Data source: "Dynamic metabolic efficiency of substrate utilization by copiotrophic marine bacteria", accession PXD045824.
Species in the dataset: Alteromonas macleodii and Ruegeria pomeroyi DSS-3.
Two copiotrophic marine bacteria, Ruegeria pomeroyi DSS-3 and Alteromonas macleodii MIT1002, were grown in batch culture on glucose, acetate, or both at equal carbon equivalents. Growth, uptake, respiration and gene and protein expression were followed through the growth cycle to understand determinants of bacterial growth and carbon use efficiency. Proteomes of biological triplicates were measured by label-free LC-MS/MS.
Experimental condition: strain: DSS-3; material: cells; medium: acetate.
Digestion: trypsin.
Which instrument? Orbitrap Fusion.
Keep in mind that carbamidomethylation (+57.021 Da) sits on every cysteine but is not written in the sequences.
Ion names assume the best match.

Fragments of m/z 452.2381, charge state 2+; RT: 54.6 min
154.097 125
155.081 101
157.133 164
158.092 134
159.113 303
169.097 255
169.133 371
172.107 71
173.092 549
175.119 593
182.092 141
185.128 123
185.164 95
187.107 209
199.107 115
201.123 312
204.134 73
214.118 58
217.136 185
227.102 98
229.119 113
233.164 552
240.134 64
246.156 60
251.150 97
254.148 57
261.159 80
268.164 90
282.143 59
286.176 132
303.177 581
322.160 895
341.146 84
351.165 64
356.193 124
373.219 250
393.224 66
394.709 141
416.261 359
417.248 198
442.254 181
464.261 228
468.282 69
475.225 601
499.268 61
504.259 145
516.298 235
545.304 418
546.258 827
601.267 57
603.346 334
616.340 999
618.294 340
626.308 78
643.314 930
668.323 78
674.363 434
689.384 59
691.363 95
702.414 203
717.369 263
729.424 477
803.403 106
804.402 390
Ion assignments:
y1: 175.12
y3: 373.22
y4: 504.26
y6: 717.37
y7: 804.40
b2: 187.11
b3: 286.18
y1-NH3: 158.09
y3-NH3: 356.19
b2-H2O: 169.10
b3-H2O: 268.16
a2: 159.11
Call: VSVNMPTR
ID confidence: 90%
Alternatives: LFPAGDAGR - 10%
Another sequence also explains some of the peaks.
Chemical formula: C37H66N12O12S
Theoretical neutral mass: 902.4644 Da
Error: -3.0 ppm
Intensity explained: 18%
Bonds covered: 6 of 7